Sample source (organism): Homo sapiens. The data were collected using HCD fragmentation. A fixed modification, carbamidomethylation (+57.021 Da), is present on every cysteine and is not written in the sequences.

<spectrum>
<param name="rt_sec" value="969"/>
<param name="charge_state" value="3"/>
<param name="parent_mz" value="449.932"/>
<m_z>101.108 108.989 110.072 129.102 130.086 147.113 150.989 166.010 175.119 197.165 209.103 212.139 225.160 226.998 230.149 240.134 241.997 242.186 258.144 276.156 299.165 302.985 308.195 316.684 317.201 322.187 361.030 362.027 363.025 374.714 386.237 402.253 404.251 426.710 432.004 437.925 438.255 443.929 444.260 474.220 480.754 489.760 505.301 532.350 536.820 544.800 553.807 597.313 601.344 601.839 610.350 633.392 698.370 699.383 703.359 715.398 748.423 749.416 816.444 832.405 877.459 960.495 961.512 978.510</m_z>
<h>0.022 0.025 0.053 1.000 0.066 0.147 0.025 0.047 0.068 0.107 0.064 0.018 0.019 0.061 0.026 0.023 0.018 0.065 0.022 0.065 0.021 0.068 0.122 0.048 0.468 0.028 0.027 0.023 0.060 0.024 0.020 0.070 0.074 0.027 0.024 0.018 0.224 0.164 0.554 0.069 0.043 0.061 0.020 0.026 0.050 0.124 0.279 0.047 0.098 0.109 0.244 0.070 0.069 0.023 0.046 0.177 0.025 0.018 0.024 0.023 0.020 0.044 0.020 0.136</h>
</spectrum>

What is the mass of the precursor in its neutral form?
Neutral mass = 3 × (m/z − 1.00728) = 1346.774 Da.

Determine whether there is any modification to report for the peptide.
No reportable modification.

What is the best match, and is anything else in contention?
#1 KIKTEDTKKEK (0.99)

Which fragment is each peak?
m/z 129.102: y1-H2O+
m/z 444.260: precursor-NH3+++
m/z 317.201: y5++
m/z 553.807: y9++
m/z 610.350: y10++
m/z 715.398: b6+
m/z 443.929: precursor-H2O+++
m/z 147.113: y1+
m/z 978.510: y8+
m/z 544.800: y9-H2O++
m/z 308.195: y5-H2O++
m/z 601.839: y10-NH3++
m/z 601.344: b10++
m/z 404.251: y3+
m/z 633.392: y5+
m/z 698.370: b6-NH3+
m/z 474.220: internal-KTED
m/z 130.086: y1-NH3+
m/z 276.156: y2+
m/z 242.186: b2+
m/z 489.760: y8++
m/z 536.820: b9++
m/z 960.495: y8-H2O+
m/z 480.754: y8-H2O++
m/z 532.350: y4+
m/z 230.149: internal-KT
m/z 748.423: y6+
m/z 816.444: b7+
m/z 374.714: y6++
m/z 101.108: a1+
m/z 258.144: y2-H2O+
m/z 386.237: y3-H2O+
m/z 877.459: y7+
m/z 225.160: b2-NH3+
m/z 212.139: internal-KT-H2O